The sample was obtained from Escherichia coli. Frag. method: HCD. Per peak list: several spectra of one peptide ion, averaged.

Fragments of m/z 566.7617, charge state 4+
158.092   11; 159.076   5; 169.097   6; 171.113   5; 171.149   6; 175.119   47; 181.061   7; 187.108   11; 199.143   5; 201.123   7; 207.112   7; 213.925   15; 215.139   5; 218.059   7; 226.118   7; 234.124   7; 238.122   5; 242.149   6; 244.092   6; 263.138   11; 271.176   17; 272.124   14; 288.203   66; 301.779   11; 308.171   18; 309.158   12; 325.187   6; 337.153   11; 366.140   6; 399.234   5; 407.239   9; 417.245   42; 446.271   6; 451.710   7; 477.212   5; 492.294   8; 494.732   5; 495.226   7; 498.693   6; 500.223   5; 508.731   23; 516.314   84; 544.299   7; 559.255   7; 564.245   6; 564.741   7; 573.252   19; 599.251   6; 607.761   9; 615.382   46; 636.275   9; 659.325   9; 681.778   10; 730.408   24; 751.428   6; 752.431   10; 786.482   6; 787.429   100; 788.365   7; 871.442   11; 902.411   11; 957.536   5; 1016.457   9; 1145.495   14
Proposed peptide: [+58.0055]-LHVHDENNEC[+58.0055]GIGDVVEIR (confidence 99%)
PTMs: carboxymethylation on the N-terminus and carboxymethylation on C10; Chemical formula: C93H146N28O36S; Intensity explained: 56%; Species: Escherichia coli; Stretches of unproven order: L1-H2, V3-C10, G11-I12
Explained peaks:
787.429	y7
516.314	y4
288.203	y2
175.119	y1
615.382	y5
417.245	y3
730.408	y6
271.176	y2-NH3
272.124	internal GDV
309.158	b2
158.092	y1-NH3
564.741	b9-H2O^2+
244.092	internal EN
171.149	internal VV-CO
399.234	y3-H2O
171.113	internal GI
199.143	internal VV
957.536	y9